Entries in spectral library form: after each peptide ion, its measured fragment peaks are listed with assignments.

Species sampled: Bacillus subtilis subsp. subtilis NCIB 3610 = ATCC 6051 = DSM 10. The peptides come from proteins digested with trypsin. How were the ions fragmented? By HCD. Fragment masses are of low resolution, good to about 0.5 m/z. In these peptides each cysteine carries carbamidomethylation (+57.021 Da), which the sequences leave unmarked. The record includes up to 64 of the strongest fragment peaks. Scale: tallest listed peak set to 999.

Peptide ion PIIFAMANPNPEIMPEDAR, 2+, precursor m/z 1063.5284
peak 211.20 I=972 "b2", peak 229.20 I=127 "y2-17",
peak 246.24 I=592 "y2", peak 251.08 I=127,
peak 258.27 I=236, peak 324.21 I=623 "b3",
peak 325.11 I=223, peak 332.09 I=115,
peak 343.25 I=129, peak 350.12 I=191,
peak 355.15 I=125, peak 358.02 I=130,
peak 361.25 I=110 "y3", peak 371.28 I=189,
peak 372.15 I=175, peak 389.07 I=120,
peak 413.20 I=161, peak 429.29 I=172,
peak 430.15 I=122, peak 440.10 I=122,
peak 443.06 I=150, peak 444.13 I=191,
peak 456.02 I=132, peak 471.17 I=176 "b4",
peak 473.88 I=115, peak 487.20 I=124,
peak 490.14 I=130 "y4", peak 502.19 I=130,
peak 514.14 I=117, peak 540.31 I=144,
peak 542.22 I=368 "b5", peak 543.31 I=139 "b5 13C",
peak 559.93 I=108, peak 587.09 I=440 "y5",
peak 588.02 I=304, peak 595.86 I=176,
peak 597.29 I=124, peak 611.15 I=149,
peak 612.28 I=999, peak 613.18 I=362,
peak 620.91 I=135, peak 631.06 I=172,
peak 632.22 I=112, peak 673.42 I=270 "b6",
peak 682.03 I=143, peak 701.11 I=149,
peak 716.51 I=203, peak 718.23 I=263 "y6",
peak 719.12 I=182, peak 744.23 I=154 "b7",
peak 745.32 I=129, peak 831.45 I=113 "y7",
peak 840.40 I=109 "b8-18", peak 922.36 I=119,
peak 923.36 I=113, peak 950.48 I=244,
peak 951.41 I=291, peak 954.37 I=117,
peak 1019.28 I=138, peak 1035.50 I=904,
peak 1036.52 I=702, peak 1055.12 I=132,
peak 1057.52 I=225 "y9", peak 1058.50 I=366
Confidence in the match: 0.99